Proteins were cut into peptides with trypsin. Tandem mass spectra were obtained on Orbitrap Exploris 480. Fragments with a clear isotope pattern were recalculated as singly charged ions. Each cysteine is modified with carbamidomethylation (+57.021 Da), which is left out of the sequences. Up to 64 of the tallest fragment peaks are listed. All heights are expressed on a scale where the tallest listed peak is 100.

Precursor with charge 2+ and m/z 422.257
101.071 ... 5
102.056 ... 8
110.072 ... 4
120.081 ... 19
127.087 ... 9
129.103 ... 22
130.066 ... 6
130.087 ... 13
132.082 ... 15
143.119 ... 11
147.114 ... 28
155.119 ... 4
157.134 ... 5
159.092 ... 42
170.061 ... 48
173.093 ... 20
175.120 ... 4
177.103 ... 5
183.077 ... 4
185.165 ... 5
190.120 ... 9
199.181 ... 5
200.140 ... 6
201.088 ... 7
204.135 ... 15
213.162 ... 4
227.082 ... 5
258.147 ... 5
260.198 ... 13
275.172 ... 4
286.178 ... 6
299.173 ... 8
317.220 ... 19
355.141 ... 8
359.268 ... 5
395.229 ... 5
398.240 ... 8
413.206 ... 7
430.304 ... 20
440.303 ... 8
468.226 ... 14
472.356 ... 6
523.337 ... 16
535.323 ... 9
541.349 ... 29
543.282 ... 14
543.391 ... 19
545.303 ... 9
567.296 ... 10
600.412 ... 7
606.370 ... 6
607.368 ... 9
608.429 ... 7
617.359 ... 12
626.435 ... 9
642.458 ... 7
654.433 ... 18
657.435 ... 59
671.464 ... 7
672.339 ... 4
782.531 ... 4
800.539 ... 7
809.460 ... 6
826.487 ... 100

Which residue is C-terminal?
Lysine (K)

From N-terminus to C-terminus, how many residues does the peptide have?
7 residues in total.

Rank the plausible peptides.
- WGQIVLK, 0.99

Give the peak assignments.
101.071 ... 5 immonium Q
102.056 ... 8 ?
110.072 ... 4 ?
120.081 ... 19 ?
127.087 ... 9 ?
129.103 ... 22 y1-H2O
130.066 ... 6 ?
130.087 ... 13 y1-NH3
132.082 ... 15 ?
143.119 ... 11 ?
147.114 ... 28 y1
155.119 ... 4 ?
157.134 ... 5 ?
159.092 ... 42 immonium W
170.061 ... 48 ?
173.093 ... 20 ?
175.120 ... 4 ?
177.103 ... 5 ?
183.077 ... 4 ?
185.165 ... 5 ?
190.120 ... 9 ?
199.181 ... 5 ?
200.140 ... 6 ?
201.088 ... 7 ?
204.135 ... 15 ?
213.162 ... 4 ?
227.082 ... 5 ?
258.147 ... 5 ?
260.198 ... 13 y2
275.172 ... 4 ?
286.178 ... 6 ?
299.173 ... 8 internal-GQI
317.220 ... 19 ?
355.141 ... 8 b3-NH3
359.268 ... 5 y3
395.229 ... 5 ?
398.240 ... 8 internal-GQIV
413.206 ... 7 ?
430.304 ... 20 ?
440.303 ... 8 ?
468.226 ... 14 b4-NH3
472.356 ... 6 y4
523.337 ... 16 ?
535.323 ... 9 ?
541.349 ... 29 ?
543.282 ... 14 ?
543.391 ... 19 ?
545.303 ... 9 ?
567.296 ... 10 b5-NH3
600.412 ... 7 y5
606.370 ... 6 ?
607.368 ... 9 ?
608.429 ... 7 ?
617.359 ... 12 ?
626.435 ... 9 ?
642.458 ... 7 ?
654.433 ... 18 ?
657.435 ... 59 y6
671.464 ... 7 ?
672.339 ... 4 ?
782.531 ... 4 ?
800.539 ... 7 ?
809.460 ... 6 ?
826.487 ... 100 ?

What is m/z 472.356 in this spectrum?
m/z: 472.356 | Ion: y4 | Description: the last 4 residues (IVLK), charge 1+